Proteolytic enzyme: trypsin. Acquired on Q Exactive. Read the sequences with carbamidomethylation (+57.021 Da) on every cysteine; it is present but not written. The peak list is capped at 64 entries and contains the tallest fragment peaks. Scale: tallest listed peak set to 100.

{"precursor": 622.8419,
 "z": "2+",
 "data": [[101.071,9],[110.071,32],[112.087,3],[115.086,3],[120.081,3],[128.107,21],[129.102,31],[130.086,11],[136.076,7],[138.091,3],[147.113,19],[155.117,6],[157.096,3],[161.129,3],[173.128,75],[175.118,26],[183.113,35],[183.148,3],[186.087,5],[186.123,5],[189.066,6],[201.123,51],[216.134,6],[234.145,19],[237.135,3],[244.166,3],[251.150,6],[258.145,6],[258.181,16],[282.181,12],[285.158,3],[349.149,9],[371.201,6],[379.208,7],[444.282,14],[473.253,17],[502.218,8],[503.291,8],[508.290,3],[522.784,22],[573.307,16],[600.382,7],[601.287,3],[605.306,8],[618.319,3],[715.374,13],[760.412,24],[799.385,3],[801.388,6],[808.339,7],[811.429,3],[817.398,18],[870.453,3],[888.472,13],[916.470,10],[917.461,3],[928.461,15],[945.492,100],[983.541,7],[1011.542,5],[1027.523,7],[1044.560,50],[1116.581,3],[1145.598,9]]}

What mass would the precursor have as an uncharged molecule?
The value is 1243.669 Da, the product of (m/z − 1.00728) and 2.

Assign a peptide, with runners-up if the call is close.
* VTVGQCRPLSK (prob. 0.99)

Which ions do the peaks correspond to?
m/z 101.071: imm(Q)
m/z 112.087: imm(R-NH3)
m/z 129.102: y1-H2O
m/z 130.086: y1-NH3
m/z 147.113: y1
m/z 157.096: int. VG
m/z 173.128: a2
m/z 183.113: b2-H2O
m/z 186.087: int. GQ
m/z 201.123: b2
m/z 216.134: y2-H2O
m/z 234.145: y2
m/z 258.145: int. TVG
m/z 282.181: b3-H2O
m/z 285.158: int. VGQ
m/z 444.282: y4
m/z 473.253: y8 2+
m/z 502.218: int. GQCR
m/z 522.784: y9 2+
m/z 573.307: y10 2+
m/z 600.382: y5
m/z 760.412: y6
m/z 870.453: y7-H2O
m/z 888.472: y7
m/z 928.461: y8-NH3
m/z 945.492: y8
m/z 983.541: a9
m/z 1011.542: b9
m/z 1044.560: y9
m/z 1145.598: y10

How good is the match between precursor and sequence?
Theoretical m/z 622.8426; mass error -1.2 ppm.

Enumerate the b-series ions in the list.
b2 and b9.

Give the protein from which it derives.
40S ribosomal protein S11 (NCU03102, Q7SFZ2), residues 128 to 138.

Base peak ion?
The ion y8 gives the peak at m/z 945.492; it corresponds to the last 8 residues (GQCRPLSK), charge 1+.